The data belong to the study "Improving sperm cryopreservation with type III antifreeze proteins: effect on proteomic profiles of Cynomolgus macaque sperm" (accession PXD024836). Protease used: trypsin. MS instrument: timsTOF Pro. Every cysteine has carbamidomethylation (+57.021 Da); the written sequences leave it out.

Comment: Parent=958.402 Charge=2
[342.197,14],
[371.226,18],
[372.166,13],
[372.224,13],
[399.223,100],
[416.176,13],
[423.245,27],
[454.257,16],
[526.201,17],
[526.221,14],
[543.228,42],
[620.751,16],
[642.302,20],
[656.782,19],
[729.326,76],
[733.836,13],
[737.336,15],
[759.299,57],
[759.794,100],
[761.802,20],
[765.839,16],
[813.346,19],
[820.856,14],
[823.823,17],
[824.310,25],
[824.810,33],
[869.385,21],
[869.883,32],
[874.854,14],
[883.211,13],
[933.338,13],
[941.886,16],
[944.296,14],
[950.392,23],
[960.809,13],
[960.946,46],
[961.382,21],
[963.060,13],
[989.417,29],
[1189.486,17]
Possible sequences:
* LGVEPSDDDCVSVQHVC (good, 90%)
PTMs: only the fixed ones; Elemental formula: C77H122N22O31S2; Calculated mass: 1914.8088 Da; Matched intensity: 50%; Backbone bonds with an ion: 7 of 16; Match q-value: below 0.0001; Neutral mass: 1914.789 Da; Cleavage: one end was not made by the enzyme; Order not fixed by the main ion series: L1-V3, P5-D8, D9-V11, Q14-V16
Peak identities:
a4	371.226
b4	399.223
y4-NH3	526.201
y4	543.228
y5	642.302
y6	729.326
y13²⁺	759.299
y13²⁺+i	759.794
b8	813.346
y14²⁺	823.823
b16²⁺	869.385
b16²⁺+i	869.883